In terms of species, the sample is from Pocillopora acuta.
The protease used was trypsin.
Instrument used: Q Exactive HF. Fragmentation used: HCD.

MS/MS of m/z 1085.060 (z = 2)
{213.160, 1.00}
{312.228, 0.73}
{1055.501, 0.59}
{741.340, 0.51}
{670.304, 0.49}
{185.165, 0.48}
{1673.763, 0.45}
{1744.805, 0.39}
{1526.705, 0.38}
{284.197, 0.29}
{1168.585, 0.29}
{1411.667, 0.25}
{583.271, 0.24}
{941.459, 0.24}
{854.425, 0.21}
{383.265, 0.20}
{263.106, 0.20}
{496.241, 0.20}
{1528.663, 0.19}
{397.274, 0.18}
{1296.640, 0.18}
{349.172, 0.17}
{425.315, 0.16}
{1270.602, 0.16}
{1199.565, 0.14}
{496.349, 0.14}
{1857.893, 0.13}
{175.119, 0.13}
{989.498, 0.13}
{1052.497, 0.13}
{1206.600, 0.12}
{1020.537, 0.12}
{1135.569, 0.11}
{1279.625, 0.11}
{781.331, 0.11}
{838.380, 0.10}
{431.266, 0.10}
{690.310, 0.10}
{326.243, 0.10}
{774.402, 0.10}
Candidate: VIVLAFDDQINSLASSFSDK
Match confidence: 99%
Modifications: none | Chemical formula: C97H153N23O33 | Backbone bonds with an ion: 16 of 19 | Source protein: VWFA domain-containing protein (PMEA_00008792, A0AAU9WQN1) | Observed mass: 2168.105 Da
Fragment matches: 213.160 (b2), 312.228 (b3), 1055.501 (y10), 741.340 (y7), 670.304 (y6), 185.165 (a2), 1673.763 (y15), 1744.805 (y16), 1526.705 (y14), 284.197 (VLA internal), 1168.585 (y11), 1411.667 (y13), 583.271 (y5), 941.459 (y9), 854.425 (y8), 496.241 (y4), 1296.640 (y12), 349.172 (y3), 425.315 (b4), 496.349 (b5), 1857.893 (y17), 1279.625 (y12-NH3), 431.266 (VLAF internal), 326.243 (IVL internal)